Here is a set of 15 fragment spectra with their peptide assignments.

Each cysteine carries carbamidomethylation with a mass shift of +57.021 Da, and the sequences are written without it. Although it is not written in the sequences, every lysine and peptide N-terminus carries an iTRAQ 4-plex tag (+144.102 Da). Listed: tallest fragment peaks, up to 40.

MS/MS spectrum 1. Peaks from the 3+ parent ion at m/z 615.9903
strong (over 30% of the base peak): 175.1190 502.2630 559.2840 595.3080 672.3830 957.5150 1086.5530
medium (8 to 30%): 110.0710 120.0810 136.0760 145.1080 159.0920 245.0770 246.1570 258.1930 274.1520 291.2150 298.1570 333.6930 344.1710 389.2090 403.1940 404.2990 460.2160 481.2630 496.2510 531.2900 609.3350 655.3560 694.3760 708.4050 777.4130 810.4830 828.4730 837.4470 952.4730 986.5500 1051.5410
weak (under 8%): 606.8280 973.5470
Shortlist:
* HAQNVTVDEVISAYR (99%)
Modifications: only the fixed ones; Theoretical neutral mass: 1844.9503 Da; Intensity explained: 35%; Bond coverage: 10 of 14
Ions assigned:
mz,ion
175.1190,y1
496.2510,y4
609.3350,y5
708.4050,y6
837.4470,y7
952.4730,y8
1051.5410,y9
481.2630,b3
595.3080,b4
298.1570,b4++
694.3760,b5
777.4130,b6-H2O
389.2090,b6-H2O++
110.0710,Imm-H
136.0760,Imm-Y
145.1080,intact tag

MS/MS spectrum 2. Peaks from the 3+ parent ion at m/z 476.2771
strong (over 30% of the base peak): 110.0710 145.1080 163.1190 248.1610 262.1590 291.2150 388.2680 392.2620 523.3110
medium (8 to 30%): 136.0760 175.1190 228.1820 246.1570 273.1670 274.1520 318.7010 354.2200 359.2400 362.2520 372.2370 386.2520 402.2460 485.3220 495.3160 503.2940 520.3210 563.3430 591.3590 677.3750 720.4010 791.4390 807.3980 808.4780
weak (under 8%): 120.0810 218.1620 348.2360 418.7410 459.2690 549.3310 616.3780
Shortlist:
* QLHLAEAQTK (99%)
Modifications: only the fixed ones; Theoretical neutral mass: 1425.8183 Da; Intensity explained: 61%; Bond coverage: 9 of 9
Ions assigned:
mz,ion
291.2150,y1
392.2620,y2
520.3210,y3
591.3590,y4
720.4010,y5
791.4390,y6
273.1670,b1
386.2520,b2
523.3110,b3
262.1590,b3++
318.7010,b4++
354.2200,b5++
418.7410,b6++
503.2940,y3-NH3
495.3160,a3
110.0710,Imm-H
145.1080,intact tag

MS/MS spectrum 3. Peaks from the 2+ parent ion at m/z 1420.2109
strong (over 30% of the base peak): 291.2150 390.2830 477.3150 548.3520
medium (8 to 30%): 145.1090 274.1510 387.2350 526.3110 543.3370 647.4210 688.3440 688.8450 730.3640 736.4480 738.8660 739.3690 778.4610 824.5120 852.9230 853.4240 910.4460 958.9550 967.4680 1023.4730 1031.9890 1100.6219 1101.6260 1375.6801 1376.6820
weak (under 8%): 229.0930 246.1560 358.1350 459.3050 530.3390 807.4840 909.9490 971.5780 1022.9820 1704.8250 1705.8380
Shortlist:
* EIRPLAFECDTLDNNEMVASVK (99%)
Modifications: only the fixed ones; Theoretical neutral mass: 2838.4136 Da; Intensity explained: 85%; Bond coverage: 16 of 21
Ions assigned:
mz,ion
291.2150,y1
390.2830,y2
477.3150,y3
548.3520,y4
647.4210,y5
778.4610,y6
274.1510,b1
387.2350,b2
543.3370,b3
824.5120,b6
971.5780,b7
1100.6219,b8
1375.6801,b10
738.8660,b11++
1704.8250,b13
852.9230,b13++
909.9490,b14++
459.3050,y3-H2O
530.3390,y4-H2O
526.3110,b3-NH3
736.4480,b5-NH3
807.4840,b6-NH3
1022.9820,b16-NH3++
246.1560,a1
229.0930,int NN
358.1350,int NNE
145.1090,intact tag
739.3690,b11++ isotope
853.4240,b13++ isotope
910.4460,b14++ isotope
1101.6260,b8 isotope
1376.6820,b10 isotope
1705.8380,b13 isotope

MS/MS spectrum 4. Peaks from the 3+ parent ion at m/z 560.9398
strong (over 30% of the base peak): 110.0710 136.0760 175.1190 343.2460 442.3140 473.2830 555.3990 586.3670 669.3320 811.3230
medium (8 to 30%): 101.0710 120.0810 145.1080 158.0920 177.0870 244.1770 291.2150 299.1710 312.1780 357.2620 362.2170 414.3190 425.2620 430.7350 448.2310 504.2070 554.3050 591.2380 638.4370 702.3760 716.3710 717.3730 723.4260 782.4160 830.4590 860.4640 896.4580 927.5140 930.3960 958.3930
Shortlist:
* EDDSYGFHLNAIR (99%)
Modifications: only the fixed ones; Theoretical neutral mass: 1679.8025 Da; Intensity explained: 47%; Bond coverage: 8 of 12
Ions assigned:
mz,ion
175.1190,y1
473.2830,y4
586.3670,y5
723.4260,y6
362.2170,y6++
927.5140,y8
504.2070,b3
591.2380,b4
811.3230,b6
958.3930,b7
158.0920,y1-NH3
930.3960,a7
299.1710,int LNA
110.0710,Imm-H
120.0810,Imm-F
136.0760,Imm-Y
145.1080,intact tag

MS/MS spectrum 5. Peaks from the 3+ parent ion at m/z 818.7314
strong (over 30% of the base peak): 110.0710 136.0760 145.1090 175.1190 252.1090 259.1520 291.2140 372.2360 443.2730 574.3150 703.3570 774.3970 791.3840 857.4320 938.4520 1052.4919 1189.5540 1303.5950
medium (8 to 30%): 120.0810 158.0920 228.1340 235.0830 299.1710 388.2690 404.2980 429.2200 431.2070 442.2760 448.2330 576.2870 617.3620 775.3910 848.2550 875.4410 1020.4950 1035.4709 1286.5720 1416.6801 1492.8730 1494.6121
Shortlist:
* NLAMEATYINHNFSQQCLR (99%)
Modifications: only the fixed ones; Theoretical neutral mass: 2453.1702 Da; Intensity explained: 86%; Bond coverage: 16 of 18
Ions assigned:
mz,ion
175.1190,y1
448.2330,y3
576.2870,y4
791.3840,y6
938.4520,y7
1052.4919,y8
1189.5540,y9
1303.5950,y10
1416.6801,y11
259.1520,b1
372.2360,b2
443.2730,b3
574.3150,b4
703.3570,b5
774.3970,b6
875.4410,b7
158.0920,y1-NH3
431.2070,y3-NH3
1035.4709,y8-NH3
1286.5720,y10-NH3
857.4320,b7-H2O
1020.4950,b8-H2O
228.1340,int IN
252.1090,int NH
110.0710,Imm-H
120.0810,Imm-F
136.0760,Imm-Y
145.1090,intact tag

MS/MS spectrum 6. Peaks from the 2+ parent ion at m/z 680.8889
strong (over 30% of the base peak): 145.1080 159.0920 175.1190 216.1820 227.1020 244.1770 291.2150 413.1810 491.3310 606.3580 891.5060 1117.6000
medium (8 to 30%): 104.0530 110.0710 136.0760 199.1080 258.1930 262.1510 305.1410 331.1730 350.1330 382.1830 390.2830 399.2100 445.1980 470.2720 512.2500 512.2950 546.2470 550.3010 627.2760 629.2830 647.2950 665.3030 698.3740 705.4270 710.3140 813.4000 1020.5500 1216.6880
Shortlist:
* VPEWVDTVK (99%)
Modifications: only the fixed ones; Theoretical neutral mass: 1359.7642 Da; Intensity explained: 70%; Bond coverage: 8 of 8
Ions assigned:
mz,ion
291.2150,y1
390.2830,y2
491.3310,y3
606.3580,y4
705.4270,y5
891.5060,y6
1020.5500,y7
1117.6000,y8
244.1770,b1
470.2720,b3
550.3010,y8-H2O++
216.1820,a1
199.1080,int PE-CO
227.1020,int PE
413.1810,int PEW
512.2500,int PEWV
627.2760,int PEWVD
159.0920,Imm-W
145.1080,intact tag

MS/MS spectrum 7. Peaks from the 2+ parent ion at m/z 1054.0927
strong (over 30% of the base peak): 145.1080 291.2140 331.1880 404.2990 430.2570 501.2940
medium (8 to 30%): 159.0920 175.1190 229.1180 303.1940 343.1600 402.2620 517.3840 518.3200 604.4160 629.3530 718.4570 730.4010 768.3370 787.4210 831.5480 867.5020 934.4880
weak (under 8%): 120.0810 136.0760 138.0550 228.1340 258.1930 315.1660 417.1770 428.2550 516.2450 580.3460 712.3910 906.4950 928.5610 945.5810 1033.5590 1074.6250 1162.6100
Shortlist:
* WVAQTGFVENINSILK (99%)
Modifications: only the fixed ones; Theoretical neutral mass: 2106.1717 Da; Intensity explained: 88%; Bond coverage: 15 of 15
Ions assigned:
mz,ion
291.2140,y1
404.2990,y2
517.3840,y3
604.4160,y4
718.4570,y5
831.5480,y6
945.5810,y7
1074.6250,y8
331.1880,b1
430.2570,b2
501.2940,b3
629.3530,b4
730.4010,b5
787.4210,b6
934.4880,b7
1033.5590,b8
1162.6100,b9
928.5610,y7-NH3
712.3910,b5-H2O
303.1940,a1
402.2620,a2
906.4950,a7
228.1340,int NI
229.1180,int VE
315.1660,int INS
343.1600,int VEN
120.0810,Imm-F
159.0920,Imm-W
145.1080,intact tag

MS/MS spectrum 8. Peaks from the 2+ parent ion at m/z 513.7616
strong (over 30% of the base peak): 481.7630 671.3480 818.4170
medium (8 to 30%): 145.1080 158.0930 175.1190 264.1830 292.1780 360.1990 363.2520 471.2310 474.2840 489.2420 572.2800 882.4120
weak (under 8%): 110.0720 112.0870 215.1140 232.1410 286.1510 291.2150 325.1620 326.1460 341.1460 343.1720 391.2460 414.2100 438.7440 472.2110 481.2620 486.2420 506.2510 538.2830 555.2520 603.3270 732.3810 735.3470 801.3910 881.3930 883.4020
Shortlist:
* FVM(+15.99)EQGR (99%)
Modifications: oxidation on M3; Theoretical neutral mass: 1025.5086 Da; Intensity explained: 65%; Bond coverage: 6 of 6
Ions assigned:
mz,ion
175.1190,y1
232.1410,y2
360.1990,y3
489.2420,y4
735.3470,y6
292.1780,b1
391.2460,b2
538.2830,b3
158.0930,y1-NH3
215.1140,y2-NH3
343.1720,y3-NH3
471.2310,y4-H2O
472.2110,y4-NH3
572.2800,y5-CH4SO
671.3480,y6-CH4SO
474.2840,b3-CH4SO
603.3270,b4-CH4SO
264.1830,a1
363.2520,a2
481.7630,prec-CH4SO++
112.0870,Imm-R-NH3
145.1080,intact tag

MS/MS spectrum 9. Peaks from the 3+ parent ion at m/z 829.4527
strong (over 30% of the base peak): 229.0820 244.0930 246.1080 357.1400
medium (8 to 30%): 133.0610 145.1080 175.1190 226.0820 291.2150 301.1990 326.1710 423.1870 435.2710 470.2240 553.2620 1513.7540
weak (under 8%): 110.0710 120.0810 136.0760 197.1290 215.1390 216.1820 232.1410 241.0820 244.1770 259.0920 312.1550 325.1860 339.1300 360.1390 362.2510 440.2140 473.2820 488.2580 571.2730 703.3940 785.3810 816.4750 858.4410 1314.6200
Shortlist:
* VPEEEKETNVQVLMVLGAGR (90%)
Modifications: only the fixed ones; Theoretical neutral mass: 2485.3454 Da; Intensity explained: 12%; Bond coverage: 6 of 19
Ions assigned:
mz,ion
175.1190,y1
232.1410,y2
473.2820,y5
703.3940,y7
816.4750,y8
244.1770,b1
216.1820,a1
145.1080,intact tag

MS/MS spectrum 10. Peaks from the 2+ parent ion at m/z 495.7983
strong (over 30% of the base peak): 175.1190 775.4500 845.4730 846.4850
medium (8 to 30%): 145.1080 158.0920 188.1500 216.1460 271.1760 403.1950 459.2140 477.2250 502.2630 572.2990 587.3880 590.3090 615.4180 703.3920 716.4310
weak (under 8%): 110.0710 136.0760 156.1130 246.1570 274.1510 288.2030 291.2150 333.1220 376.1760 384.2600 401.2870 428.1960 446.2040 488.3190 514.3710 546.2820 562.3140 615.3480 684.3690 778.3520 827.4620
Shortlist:
* ACTILLR (99%)
Modifications: only the fixed ones; Theoretical neutral mass: 989.5814 Da; Intensity explained: 50%; Bond coverage: 6 of 6
Ions assigned:
mz,ion
175.1190,y1
288.2030,y2
401.2870,y3
514.3710,y4
615.4180,y5
775.4500,y6
216.1460,b1
376.1760,b2
477.2250,b3
590.3090,b4
703.3920,b5
158.0920,y1-NH3
271.1760,y2-NH3
384.2600,y3-NH3
459.2140,b3-H2O
572.2990,b4-H2O
188.1500,a1
562.3140,a4
145.1080,intact tag

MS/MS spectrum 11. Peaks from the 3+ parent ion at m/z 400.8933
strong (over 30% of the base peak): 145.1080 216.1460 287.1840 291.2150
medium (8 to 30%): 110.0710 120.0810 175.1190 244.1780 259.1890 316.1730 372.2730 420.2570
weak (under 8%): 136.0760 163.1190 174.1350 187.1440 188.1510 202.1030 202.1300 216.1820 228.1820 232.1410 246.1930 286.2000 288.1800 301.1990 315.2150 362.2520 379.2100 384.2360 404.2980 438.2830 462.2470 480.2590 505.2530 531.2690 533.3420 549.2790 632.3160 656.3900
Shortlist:
* SFTSTLEK (99%)
Modifications: only the fixed ones; Theoretical neutral mass: 1199.6641 Da; Intensity explained: 29%; Bond coverage: 6 of 7
Ions assigned:
mz,ion
291.2150,y1
420.2570,y2
533.3420,y3
232.1410,b1
379.2100,b2
480.2590,b3
462.2470,b3-H2O
549.2790,b4-H2O
120.0810,Imm-F
145.1080,intact tag

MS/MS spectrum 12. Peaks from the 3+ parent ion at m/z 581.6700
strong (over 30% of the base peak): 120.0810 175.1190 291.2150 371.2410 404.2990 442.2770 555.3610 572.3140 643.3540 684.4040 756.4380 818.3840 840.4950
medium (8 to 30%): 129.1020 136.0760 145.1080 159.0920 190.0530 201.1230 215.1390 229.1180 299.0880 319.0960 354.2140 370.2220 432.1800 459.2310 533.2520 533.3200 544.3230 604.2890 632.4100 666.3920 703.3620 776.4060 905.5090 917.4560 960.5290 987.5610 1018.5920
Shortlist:
* QEGLALFGVELAPVR (99%)
Modifications: only the fixed ones; Theoretical neutral mass: 1741.9849 Da; Intensity explained: 62%; Bond coverage: 11 of 14
Ions assigned:
mz,ion
175.1190,y1
371.2410,y3
442.2770,y4
555.3610,y5
684.4040,y6
840.4950,y8
987.5610,y9
459.2310,b3
572.3140,b4
643.3540,b5
756.4380,b6
960.5290,b8
354.2140,y3-NH3
666.3920,y6-H2O
544.3230,a4
201.1230,int VE-CO
229.1180,int VE
120.0810,Imm-F
145.1080,intact tag

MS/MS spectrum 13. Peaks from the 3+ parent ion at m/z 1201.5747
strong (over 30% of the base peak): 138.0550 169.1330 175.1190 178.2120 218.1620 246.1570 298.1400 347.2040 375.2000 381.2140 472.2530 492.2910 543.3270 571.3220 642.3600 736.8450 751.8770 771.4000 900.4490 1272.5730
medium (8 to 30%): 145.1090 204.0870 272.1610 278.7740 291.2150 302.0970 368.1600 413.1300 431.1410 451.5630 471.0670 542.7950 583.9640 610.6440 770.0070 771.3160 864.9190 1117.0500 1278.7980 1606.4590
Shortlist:
* TEPVAEEGEDAVTMLSAPEALTEEEQEELRR (90%)
Modifications: only the fixed ones; Theoretical neutral mass: 3601.7063 Da; Intensity explained: 59%; Bond coverage: 11 of 30
Ions assigned:
mz,ion
175.1190,y1
751.8770,y12++
864.9190,y14++
246.1570,b1
375.2000,b2
472.2530,b3
571.3220,b4
642.3600,b5
771.4000,b6
900.4490,b7
1272.5730,b11
218.1620,a1
347.2040,a2
543.3270,a4
272.1610,int AVT
298.1400,int APE
302.0970,int GED
431.1410,int EGED
145.1090,intact tag

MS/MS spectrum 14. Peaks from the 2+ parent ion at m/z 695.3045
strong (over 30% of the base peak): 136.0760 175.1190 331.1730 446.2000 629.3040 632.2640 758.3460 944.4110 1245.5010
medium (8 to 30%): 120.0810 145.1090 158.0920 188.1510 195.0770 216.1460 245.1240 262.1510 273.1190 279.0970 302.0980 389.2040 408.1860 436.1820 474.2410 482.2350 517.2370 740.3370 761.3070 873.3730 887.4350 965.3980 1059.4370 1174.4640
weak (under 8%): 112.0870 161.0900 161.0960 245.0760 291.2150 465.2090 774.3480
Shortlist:
* ADDADEFGYSR (99%)
Modifications: only the fixed ones; Theoretical neutral mass: 1388.5966 Da; Intensity explained: 81%; Bond coverage: 10 of 10
Ions assigned:
mz,ion
175.1190,y1
262.1510,y2
482.2350,y4
629.3040,y5
758.3460,y6
873.3730,y7
944.4110,y8
1059.4370,y9
1174.4640,y10
216.1460,b1
331.1730,b2
446.2000,b3
517.2370,b4
632.2640,b5
761.3070,b6
965.3980,b8
158.0920,y1-NH3
245.1240,y2-NH3
408.1860,y3-NH3
465.2090,y4-NH3
740.3370,y6-H2O
188.1510,a1
245.0760,int DE
302.0980,int DDA
112.0870,Imm-R-NH3
120.0810,Imm-F
136.0760,Imm-Y
145.1090,intact tag

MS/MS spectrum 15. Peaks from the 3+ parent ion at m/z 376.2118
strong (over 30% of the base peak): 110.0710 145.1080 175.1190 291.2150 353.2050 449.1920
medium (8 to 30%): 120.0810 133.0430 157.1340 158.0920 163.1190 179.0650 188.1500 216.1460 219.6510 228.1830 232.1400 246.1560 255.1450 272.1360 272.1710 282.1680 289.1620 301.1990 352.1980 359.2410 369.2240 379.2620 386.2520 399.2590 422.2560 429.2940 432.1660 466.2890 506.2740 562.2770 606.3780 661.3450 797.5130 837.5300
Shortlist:
* HAIVICNR (99%)
Modifications: only the fixed ones; Theoretical neutral mass: 1125.6199 Da; Intensity explained: 52%; Bond coverage: 7 of 7
Ions assigned:
mz,ion
175.1190,y1
289.1620,y2
449.1920,y3
562.2770,y4
661.3450,y5
282.1680,b1
353.2050,b2
466.2890,b3
158.0920,y1-NH3
272.1360,y2-NH3
432.1660,y3-NH3
110.0710,Imm-H
133.0430,Imm-C(cam)
145.1080,intact tag

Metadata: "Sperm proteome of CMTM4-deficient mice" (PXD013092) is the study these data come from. The biological material was derived from Mus musculus. Sample conditions: material: sperm; itraq mix: Cmtm4 knockout and wild type. The proteins were cleaved with trypsin. MS/MS acquired on Q Exactive.